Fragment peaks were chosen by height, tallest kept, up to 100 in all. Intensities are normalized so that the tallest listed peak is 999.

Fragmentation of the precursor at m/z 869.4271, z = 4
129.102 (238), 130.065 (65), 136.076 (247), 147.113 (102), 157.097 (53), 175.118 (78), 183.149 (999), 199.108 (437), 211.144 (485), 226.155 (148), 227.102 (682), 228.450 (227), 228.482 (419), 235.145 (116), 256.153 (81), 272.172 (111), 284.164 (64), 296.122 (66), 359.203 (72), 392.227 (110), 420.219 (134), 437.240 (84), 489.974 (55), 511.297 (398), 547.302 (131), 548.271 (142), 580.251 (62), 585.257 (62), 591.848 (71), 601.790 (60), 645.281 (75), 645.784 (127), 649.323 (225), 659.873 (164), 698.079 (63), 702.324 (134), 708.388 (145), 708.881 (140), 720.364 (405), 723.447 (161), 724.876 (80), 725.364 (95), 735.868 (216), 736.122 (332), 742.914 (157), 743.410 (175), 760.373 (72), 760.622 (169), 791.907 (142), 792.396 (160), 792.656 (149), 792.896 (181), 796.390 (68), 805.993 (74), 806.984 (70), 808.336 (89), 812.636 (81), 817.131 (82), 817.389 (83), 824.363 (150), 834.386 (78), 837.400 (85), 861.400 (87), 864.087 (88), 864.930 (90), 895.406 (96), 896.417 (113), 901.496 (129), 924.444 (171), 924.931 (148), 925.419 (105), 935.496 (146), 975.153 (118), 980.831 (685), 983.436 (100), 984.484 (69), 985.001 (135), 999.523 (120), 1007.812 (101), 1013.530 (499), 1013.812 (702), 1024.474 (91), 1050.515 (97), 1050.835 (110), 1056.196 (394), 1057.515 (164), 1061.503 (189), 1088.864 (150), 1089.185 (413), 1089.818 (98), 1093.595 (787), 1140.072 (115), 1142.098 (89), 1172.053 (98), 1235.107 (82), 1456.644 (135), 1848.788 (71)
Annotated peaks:
y1 +R: 175.118
y2 +P: 272.172
y5 +PAA: 511.297
y5++: 256.153
y7 +VI: 723.447
y11: 1093.595
y11++: 547.302
y13++ +PK: 659.873
y15++ +PS(+79.97): 791.907
y19++: 984.484
y31+++: 1088.864
b2 +PL: 211.144
b4 +PE: 437.240
y15-H3PO4++: 742.914
y19-H3PO4++: 935.496
y20-H3PO4++: 999.523
b8-NH3: 861.400
a2: 183.149
precursor-H2O++++: 864.930
y15-H3PO4++ isotope: 743.410
Rank 1: PLPEPSEQEGESVKAGQEPS(+79.97)PKPGTDVIPAAPR
How sure: 85%
Not ruled out: anything else [15%]
Modifications: phosphorylation on S20
Formula: C147H237N40O55P
Source protein: FLYWCH-type zinc finger-containing protein 1 (FLYWCH1, Q4VC44)
Location: 2-34
Neutral mass: 3473.679 Da
Residues the ladder does not order: P1-L2, P3-E4, P5-K14, A15-E18, P19-S20, P21-K22, P23-D26, V27-I28, P29-A31

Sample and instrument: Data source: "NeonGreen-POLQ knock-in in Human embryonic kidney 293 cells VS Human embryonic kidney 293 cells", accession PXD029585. The material is from Homo sapiens. Sample details: strain: HEK-293T; material: nuclear extract; extract: mNeonGreen-Trap immunoprecipitation. Enzymatic digestion was performed using trypsin. Acquired on Orbitrap Exploris 480 with HCD.